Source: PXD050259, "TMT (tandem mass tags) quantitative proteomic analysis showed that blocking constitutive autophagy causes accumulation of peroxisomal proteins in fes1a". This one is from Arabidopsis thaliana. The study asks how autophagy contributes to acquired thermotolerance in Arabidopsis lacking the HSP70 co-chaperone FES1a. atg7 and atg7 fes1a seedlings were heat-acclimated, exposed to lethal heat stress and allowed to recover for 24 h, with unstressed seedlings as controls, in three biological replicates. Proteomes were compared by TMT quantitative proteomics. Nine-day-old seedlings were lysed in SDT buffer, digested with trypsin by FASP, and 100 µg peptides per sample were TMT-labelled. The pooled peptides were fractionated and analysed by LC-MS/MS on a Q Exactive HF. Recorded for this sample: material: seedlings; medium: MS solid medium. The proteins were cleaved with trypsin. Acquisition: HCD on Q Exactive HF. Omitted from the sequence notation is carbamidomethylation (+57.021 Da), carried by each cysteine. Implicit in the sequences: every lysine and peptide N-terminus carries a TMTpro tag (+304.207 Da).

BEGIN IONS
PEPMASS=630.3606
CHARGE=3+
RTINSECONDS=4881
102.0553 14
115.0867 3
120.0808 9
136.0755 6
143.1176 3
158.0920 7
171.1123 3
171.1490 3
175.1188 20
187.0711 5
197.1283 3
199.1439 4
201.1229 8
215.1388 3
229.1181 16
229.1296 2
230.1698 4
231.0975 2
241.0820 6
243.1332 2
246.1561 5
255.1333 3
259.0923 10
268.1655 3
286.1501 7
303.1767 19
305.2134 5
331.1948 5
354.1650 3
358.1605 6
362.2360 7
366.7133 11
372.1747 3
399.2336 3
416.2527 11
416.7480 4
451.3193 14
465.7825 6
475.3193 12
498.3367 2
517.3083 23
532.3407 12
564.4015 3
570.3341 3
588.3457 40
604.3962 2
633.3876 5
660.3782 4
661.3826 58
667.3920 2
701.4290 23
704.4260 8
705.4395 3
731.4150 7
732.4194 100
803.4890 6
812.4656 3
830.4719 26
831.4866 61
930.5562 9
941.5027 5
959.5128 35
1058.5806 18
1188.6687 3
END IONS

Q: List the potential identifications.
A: GIGEAVVEELATLGAR (0.99)

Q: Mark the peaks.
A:
102.0553 E immonium
143.1176 internal-IG-CO
158.0920 y1-NH3
171.1123 internal-IG
171.1490 internal-VV-CO
175.1188 y1
187.0711 internal-GE
197.1283 internal-TL-H2O
199.1439 internal-VV
201.1229 internal-VE-CO
215.1388 internal-TL
229.1181 internal-VE
229.1296 y2-NH3
231.0975 internal-EE-CO
241.0820 internal-EE-H2O
243.1332 internal-EL
246.1561 y2
259.0923 internal-EE
286.1501 y3-NH3
303.1767 y3
305.2134 cleaved tag
354.1650 internal-EEL-H2O
358.1605 internal-VEE
362.2360 b1
372.1747 internal-EEL
399.2336 y4-NH3
475.3193 b2
517.3083 y5
532.3407 b3
570.3341 y6-H2O
588.3457 y6
633.3876 a4
661.3826 b4
701.4290 y7
704.4260 a5
732.4194 b5
803.4890 a6
812.4656 y8-H2O
830.4719 y8
831.4866 b6
930.5562 b7
941.5027 y9-H2O
959.5128 y9
1058.5806 y10